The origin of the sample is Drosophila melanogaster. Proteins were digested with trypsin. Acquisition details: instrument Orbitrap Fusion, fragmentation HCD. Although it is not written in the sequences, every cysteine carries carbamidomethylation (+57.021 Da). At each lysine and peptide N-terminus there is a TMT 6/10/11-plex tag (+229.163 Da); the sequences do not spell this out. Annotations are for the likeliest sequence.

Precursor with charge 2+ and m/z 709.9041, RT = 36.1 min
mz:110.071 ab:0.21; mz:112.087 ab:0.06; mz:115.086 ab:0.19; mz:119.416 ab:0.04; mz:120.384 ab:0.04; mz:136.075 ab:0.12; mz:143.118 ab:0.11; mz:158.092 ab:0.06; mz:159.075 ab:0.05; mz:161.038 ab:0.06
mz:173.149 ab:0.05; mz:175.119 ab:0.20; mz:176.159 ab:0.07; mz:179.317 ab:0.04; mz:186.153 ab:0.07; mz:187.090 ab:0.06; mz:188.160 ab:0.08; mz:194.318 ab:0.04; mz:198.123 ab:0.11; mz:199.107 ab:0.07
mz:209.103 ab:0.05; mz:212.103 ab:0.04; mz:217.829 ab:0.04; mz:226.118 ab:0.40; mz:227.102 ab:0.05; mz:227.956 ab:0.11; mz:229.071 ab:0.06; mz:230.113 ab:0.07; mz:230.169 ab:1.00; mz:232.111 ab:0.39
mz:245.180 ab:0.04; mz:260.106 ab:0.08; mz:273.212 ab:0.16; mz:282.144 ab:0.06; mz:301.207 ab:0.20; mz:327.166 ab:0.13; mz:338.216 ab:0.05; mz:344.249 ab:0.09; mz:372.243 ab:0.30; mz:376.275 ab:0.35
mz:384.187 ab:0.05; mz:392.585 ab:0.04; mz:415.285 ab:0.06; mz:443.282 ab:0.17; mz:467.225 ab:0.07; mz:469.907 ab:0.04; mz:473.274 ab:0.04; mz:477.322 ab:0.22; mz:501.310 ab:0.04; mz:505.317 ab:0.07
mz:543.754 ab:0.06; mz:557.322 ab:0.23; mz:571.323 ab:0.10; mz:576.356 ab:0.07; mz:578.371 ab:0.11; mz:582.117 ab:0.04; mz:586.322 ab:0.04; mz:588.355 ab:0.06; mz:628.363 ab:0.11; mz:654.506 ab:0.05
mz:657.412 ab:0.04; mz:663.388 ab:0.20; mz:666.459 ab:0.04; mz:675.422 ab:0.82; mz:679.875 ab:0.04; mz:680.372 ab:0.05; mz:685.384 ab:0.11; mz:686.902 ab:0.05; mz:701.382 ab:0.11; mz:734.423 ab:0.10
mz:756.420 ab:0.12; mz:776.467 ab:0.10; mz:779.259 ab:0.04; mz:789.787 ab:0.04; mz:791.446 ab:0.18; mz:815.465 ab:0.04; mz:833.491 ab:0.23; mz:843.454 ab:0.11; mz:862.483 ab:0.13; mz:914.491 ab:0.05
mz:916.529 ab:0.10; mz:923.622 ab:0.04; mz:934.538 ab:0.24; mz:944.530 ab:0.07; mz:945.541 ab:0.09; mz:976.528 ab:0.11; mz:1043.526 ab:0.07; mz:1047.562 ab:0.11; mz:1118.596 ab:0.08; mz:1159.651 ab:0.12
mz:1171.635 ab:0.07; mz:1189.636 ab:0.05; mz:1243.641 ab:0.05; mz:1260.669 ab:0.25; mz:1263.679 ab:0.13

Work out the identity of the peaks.
376.275 y1, 505.317 y2, 576.356 y3, 663.388 y4, 734.423 y5, 791.446 y6, 862.483 y7, 976.528 y8, 1047.562 y9, 1118.596 y10, 301.207 b1, 372.243 b2, 443.282 b3, 557.322 b4, 628.363 b5, 685.384 b6, 756.420 b7, 843.454 b8, 914.491 b9, 1043.526 b10, 273.212 a1, 344.249 a2, 415.285 a3, 701.382 precursor-NH3++, 212.103 int. ASA-H2O, 230.113 int. ASA, 230.169 cleaved tag

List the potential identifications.
AAANAGASAEK (near certain, 99%)

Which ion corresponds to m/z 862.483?
The peak at m/z 862.483 is y7: the last 7 residues (AGASAEK), charge 1+.

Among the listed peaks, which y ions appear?
y1, y2, y3, y4, y5, y6, y7, y8, y9 and y10.